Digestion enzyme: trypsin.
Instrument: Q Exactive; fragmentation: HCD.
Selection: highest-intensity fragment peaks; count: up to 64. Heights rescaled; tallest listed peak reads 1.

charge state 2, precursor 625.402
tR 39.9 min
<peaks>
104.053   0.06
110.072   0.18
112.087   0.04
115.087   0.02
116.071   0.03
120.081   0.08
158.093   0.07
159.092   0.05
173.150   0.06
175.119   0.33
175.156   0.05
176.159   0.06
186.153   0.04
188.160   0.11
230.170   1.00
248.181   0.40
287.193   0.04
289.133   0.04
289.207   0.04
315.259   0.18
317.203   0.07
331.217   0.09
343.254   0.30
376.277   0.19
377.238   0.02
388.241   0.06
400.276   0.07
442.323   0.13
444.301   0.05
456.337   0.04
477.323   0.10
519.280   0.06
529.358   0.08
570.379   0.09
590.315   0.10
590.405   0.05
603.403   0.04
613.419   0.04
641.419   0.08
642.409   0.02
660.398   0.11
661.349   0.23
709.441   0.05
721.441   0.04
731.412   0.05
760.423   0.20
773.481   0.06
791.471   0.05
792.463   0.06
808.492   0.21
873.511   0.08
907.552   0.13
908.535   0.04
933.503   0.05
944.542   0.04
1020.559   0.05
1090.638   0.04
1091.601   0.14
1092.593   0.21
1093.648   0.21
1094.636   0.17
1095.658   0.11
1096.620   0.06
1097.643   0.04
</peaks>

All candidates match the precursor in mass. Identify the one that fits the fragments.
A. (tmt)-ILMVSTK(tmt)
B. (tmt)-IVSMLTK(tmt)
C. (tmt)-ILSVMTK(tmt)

Candidate B: (tmt)-IVSMLTK(tmt). A count of matched b and y ions gives 6 for A, 11 for B and 6 for C.

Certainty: 0.99
Peak labels: [(230.170, "tag ion"), (343.254, "b1"), (808.492, "y5"), (376.277, "y1"), (315.259, "a1"), (442.323, "b2"), (907.552, "y6"), (660.398, "b4"), (477.323, "y2"), (529.358, "b3"), (773.481, "b5"), (104.053, "immonium M"), (590.405, "y3"), (721.441, "y4")]